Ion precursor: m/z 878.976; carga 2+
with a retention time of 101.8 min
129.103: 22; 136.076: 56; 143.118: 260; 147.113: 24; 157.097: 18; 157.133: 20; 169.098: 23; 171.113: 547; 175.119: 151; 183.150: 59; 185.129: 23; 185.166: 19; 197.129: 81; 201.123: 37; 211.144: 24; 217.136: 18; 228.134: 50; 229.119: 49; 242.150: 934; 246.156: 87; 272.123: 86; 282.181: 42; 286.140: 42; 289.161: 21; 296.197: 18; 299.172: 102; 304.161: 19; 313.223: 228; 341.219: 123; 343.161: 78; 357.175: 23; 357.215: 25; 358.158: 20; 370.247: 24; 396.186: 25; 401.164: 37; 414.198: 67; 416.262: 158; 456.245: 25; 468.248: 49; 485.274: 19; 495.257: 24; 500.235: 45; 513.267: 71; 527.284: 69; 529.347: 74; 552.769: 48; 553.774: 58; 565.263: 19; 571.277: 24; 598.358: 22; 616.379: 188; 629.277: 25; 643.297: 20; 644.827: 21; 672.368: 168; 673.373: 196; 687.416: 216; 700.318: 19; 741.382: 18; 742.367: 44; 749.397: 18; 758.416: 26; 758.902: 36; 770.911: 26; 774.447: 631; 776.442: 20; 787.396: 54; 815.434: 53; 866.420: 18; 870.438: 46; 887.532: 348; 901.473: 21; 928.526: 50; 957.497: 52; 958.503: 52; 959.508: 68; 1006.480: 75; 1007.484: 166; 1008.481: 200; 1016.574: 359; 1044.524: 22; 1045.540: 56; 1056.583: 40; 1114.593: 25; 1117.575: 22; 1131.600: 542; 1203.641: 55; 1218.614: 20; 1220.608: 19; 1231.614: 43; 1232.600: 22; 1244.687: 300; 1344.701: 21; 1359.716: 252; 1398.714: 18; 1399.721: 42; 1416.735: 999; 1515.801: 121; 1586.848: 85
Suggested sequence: VAAVGDLDELSASLGLAR
Conf.: 95%
PTMs: none
Elemental formula: C75H129N21O27
Explained intensity: 72%
Precursor neutral mass: 1755.937 Da
Order taken from the database: V1-A2
Matched peaks: y1 175.12; y2 246.16; y4 416.26; y5 529.35; y6 616.38; y7 687.42; y8 774.45; y9 887.53; y10 1016.57; y11 1131.60; y12 1244.69; y13 1359.72; y14 1416.74; y15 1515.80; y16 1586.85; b2 171.11; b3 242.15; b4 341.22; b6 513.27; b8 741.38; b15 1398.71; y15-18(2+) 749.40; b6-18 495.26; a2 143.12; a4 313.22; a6 485.27; internal-VG-28 129.10; internal-VG 157.10; internal-LA-28 157.13; internal-LA 185.13; internal-LS 201.12; internal-AVG 228.13; internal-DL 229.12; internal-VGD 272.12; internal-GDL 286.14; internal-AAVG 299.17; internal-AVGD 343.16; internal-GDLD 401.16

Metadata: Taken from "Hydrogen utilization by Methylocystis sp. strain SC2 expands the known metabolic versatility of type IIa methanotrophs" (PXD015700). Species of origin: Methylocystis hydrogenophila. The sample: strain: SC2; material: cells. Proteins were subjected to digestion with trypsin. Measurements were performed with Q Exactive as the instrument.